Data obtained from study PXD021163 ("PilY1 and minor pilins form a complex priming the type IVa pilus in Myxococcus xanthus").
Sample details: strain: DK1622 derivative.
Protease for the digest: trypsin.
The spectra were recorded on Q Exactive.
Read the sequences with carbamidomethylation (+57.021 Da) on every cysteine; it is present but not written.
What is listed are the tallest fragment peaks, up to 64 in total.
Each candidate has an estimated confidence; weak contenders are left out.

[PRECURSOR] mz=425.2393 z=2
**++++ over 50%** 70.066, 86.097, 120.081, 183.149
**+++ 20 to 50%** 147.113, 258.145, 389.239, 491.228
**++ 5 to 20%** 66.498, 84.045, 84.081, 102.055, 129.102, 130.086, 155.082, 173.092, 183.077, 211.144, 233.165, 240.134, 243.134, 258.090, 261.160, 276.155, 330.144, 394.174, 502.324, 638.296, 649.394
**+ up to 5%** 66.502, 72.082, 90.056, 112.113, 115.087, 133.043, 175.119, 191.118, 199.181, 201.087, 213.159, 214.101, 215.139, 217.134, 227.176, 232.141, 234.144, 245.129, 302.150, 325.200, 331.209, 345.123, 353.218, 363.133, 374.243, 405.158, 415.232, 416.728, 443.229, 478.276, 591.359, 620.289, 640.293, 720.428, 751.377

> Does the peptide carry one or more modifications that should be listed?
No modifications to list.

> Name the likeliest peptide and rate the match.
EAFLLEK, probability 99%

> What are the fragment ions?
84.05 [immonium E-H2O], 84.08 [immonium K-NH3], 86.10 [immonium L/I], 102.06 [a1], 120.08 [immonium F], 129.10 [y1-H2O], 130.09 [y1-NH3], 147.11 [y1], 173.09 [a2], 183.08 [b2-H2O], 199.18 [internal-LL-CO], 201.09 [b2], 215.14 [internal-LE-CO], 227.18 [internal-LL], 233.17 [internal-FL-CO], 243.13 [internal-LE], 258.15 [y2-H2O], 261.16 [internal-FL], 276.16 [y2], 325.20 [y5^2], 330.14 [b3-H2O], 374.24 [internal-FLL], 389.24 [y3], 416.73 [prec-NH3^2], 443.23 [b4-H2O], 502.32 [y4], 649.39 [y5], 720.43 [y6]

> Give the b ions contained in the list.
b2.

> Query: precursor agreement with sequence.
The theoretical m/z is 425.2395, which gives an error of -0.4 ppm.

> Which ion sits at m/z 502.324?
m/z 502.324 is labelled y4, which refers to the last 4 residues (LLEK), charge 1+.